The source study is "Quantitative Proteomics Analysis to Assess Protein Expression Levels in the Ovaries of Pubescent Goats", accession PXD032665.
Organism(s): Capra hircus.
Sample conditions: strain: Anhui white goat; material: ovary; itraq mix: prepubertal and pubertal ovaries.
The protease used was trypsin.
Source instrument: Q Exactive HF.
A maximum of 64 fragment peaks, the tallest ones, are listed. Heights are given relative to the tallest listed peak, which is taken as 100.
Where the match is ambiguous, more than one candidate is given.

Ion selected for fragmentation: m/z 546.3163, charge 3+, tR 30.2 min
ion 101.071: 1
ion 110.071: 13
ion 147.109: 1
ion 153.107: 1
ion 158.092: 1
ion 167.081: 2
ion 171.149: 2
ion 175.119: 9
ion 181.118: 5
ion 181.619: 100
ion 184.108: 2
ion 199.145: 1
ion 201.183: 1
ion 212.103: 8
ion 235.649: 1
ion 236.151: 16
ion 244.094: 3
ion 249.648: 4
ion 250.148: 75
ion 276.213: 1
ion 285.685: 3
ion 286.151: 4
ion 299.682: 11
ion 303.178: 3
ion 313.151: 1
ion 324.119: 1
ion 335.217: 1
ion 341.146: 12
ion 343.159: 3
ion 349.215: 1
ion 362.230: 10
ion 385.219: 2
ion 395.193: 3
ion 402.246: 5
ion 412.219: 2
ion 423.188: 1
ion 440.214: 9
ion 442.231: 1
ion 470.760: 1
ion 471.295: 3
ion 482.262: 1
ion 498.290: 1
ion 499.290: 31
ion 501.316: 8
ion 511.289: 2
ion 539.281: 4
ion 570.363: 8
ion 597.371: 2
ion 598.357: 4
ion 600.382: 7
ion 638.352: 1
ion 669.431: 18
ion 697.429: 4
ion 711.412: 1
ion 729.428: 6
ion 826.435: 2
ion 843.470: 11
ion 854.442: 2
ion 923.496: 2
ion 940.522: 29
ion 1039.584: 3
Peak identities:
175.119 y1 +R
303.178 y2 +Q
402.246 y3 +V
501.316 y4 +V
600.382 y5 +V
729.428 y6 +E
843.470 y7 +N
940.522 y8 +P
470.760 y8^2+
1039.584 y9 +V
499.290 b1 +[+304.2054]-H[+57.0215]
250.148 b1^2+
598.357 b2 +V
299.682 b2^2+
697.429 b3 +V
349.215 b3^2+
158.092 y1-NH3
286.151 y2-NH3
385.219 y3-NH3
711.412 y6-H2O
826.435 y7-NH3
923.496 y8-NH3
511.289 y9-H2O^2+
471.295 a1
570.363 a2
669.431 a3
171.149 VV-CO internal
184.108 PN-CO internal
199.145 VV internal
212.103 PN internal
244.094 NE internal
341.146 PNE internal
343.159 NEV internal
440.214 VPNE internal
442.231 NEVV internal
539.281 PNEVV internal
638.352 PNEVVV internal
101.071 Imm-Q
110.071 Imm-H
Peptide call: [+304.2054]-H[+57.0215]VVPNEVVVQR (90%)
Modifications: an iTRAQ 8-plex tag on the N-terminus and carbamidomethylation on H1 | Formula: C65[13C]7H121N22[15N]O20 | Calculated monoisotopic mass: 1635.9363 Da | Error: -5.7 ppm | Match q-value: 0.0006